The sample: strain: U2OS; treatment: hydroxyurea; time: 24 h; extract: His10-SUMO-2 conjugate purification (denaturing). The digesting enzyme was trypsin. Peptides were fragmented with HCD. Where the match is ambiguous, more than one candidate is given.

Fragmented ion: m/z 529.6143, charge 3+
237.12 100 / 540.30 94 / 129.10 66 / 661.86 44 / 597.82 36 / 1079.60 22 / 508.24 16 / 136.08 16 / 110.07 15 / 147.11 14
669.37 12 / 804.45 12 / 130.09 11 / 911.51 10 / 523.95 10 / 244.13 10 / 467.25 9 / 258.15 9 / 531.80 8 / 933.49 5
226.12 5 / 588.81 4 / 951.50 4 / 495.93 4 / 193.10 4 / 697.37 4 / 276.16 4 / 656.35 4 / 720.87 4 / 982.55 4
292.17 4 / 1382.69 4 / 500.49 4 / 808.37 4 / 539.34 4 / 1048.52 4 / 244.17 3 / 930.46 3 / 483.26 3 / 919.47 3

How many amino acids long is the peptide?
13 amino acid residues.

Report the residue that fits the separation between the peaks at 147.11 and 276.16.
That is a gap of 129.05, so it matches glutamate (E) (residue mass 129.04).

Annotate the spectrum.
110.07 = immonium H; 129.10 = y1-H2O; 130.09 = y1-NH3; 136.08 = immonium Y; 147.11 = y1; 237.12 = a2; 244.13 = KD internal; 258.15 = y2-H2O; 276.16 = y2; 292.17 = YK internal; 483.26 = y8-NH3^2; 495.93 = y12^3; 508.24 = b4; 531.80 = y9-NH3^2; 539.34 = PATLR internal; 540.30 = y9^2; 588.81 = y10-H2O^2; 597.82 = y10^2; 656.35 = b11^2; 661.86 = y11^2; 697.37 = y5; 720.87 = b12^2; 911.51 = y7; 982.55 = y8; 1079.60 = y9

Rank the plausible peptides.
TYKDPATLRQHEK
Probability correct: 0.99